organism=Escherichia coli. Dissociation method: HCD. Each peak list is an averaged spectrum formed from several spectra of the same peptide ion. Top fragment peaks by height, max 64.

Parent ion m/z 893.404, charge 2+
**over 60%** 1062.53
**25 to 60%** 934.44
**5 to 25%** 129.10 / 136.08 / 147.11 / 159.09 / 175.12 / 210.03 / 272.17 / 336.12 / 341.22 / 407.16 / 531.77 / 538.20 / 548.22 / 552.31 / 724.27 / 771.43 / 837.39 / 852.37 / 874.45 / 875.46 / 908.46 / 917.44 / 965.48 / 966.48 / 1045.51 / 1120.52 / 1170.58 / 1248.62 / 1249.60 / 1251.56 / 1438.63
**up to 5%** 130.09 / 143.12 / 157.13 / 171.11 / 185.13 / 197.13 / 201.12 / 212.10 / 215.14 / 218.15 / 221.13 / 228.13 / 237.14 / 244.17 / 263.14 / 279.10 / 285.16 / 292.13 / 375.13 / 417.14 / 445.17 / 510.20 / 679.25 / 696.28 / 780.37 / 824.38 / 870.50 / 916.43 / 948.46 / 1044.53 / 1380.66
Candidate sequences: no confident match